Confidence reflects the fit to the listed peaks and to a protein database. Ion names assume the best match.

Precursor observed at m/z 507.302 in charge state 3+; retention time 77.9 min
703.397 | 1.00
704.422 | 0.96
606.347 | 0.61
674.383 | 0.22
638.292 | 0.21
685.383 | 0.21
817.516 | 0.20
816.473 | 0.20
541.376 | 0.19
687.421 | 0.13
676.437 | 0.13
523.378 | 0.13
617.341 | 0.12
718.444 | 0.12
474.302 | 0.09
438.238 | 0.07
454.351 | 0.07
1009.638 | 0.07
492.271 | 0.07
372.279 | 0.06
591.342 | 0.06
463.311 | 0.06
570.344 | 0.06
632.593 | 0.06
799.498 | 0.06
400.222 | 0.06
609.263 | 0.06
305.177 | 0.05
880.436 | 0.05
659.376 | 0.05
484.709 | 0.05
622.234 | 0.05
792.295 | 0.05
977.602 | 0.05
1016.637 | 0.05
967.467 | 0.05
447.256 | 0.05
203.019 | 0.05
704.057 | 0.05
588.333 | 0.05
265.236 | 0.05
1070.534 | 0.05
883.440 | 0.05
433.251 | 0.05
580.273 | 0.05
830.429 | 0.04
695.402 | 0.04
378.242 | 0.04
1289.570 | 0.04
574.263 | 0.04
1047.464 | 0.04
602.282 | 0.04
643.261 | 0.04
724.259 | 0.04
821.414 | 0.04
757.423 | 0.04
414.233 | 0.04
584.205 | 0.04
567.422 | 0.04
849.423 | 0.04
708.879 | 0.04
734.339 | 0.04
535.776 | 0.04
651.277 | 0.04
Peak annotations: y3 +SAK (305.177); y6 +TTV (606.347); y7 +P (703.397); y8 +L (816.473); b5 (541.376); b6 +Y (704.422); b7 +L (817.516); y6-18 (588.333); y7-18 (685.383); b6-17 (687.421); b7-18 (799.498); a6 (676.437)
Sequence: KLLVSYLPTTVSAK
Match probability: 0.90
Also possible: n/a
Modifications: none | Formula: C71H122N16O20 | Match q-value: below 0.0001 | Protein: Calcium-activated chloride channel regulator 2 (CLCA2, Q9UQC9) | Neutral mass: 1518.884 Da

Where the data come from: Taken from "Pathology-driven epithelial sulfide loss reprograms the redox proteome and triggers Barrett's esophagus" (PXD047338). Taxon: Homo sapiens. Sample conditions: material: esophageal biopsy. Protease: trypsin. Instrument for these spectra: timsTOF Pro 2.